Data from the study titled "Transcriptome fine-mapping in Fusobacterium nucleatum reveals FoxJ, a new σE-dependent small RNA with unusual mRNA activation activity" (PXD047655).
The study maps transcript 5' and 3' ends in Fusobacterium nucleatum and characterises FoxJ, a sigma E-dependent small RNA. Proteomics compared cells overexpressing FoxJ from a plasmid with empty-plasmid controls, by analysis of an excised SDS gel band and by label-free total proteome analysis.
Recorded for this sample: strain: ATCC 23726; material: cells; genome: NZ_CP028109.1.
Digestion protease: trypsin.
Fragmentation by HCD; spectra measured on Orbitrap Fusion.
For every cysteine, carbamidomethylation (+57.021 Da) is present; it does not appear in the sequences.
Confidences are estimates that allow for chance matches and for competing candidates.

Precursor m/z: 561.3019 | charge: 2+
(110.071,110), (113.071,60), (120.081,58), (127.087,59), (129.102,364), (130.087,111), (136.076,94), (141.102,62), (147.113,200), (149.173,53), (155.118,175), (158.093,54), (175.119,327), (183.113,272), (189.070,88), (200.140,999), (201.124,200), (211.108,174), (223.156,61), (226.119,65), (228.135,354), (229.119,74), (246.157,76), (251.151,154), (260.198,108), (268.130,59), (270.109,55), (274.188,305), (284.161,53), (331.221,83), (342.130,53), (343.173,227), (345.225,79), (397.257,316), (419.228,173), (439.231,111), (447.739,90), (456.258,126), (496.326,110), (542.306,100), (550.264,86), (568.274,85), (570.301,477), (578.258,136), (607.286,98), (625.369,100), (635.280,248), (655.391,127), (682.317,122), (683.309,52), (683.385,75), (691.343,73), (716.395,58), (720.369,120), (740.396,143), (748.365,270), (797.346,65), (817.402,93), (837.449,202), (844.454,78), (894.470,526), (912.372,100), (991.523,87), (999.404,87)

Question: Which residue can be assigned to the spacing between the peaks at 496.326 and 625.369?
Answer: The spacing of 129.043 matches glutamate (E), whose residue mass is 129.043.

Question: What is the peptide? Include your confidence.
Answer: NLGPDEVHIK
How sure: secure

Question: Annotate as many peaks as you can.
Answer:
200.140 → a2
894.470 → y8
129.102 → y1-H2O
228.135 → b2
397.257 → y3
837.449 → y7
147.113 → y1
211.108 → b2-NH3
419.228 → y7++
740.396 → y6
578.258 → int. PDEVH
130.087 → y1-NH3
110.071 → imm(H)
496.326 → y4
260.198 → y2
625.369 → y5
447.739 → y8++
691.343 → int. PDEVHI
268.130 → b3-NH3
270.109 → int. GPD
342.130 → int. PDE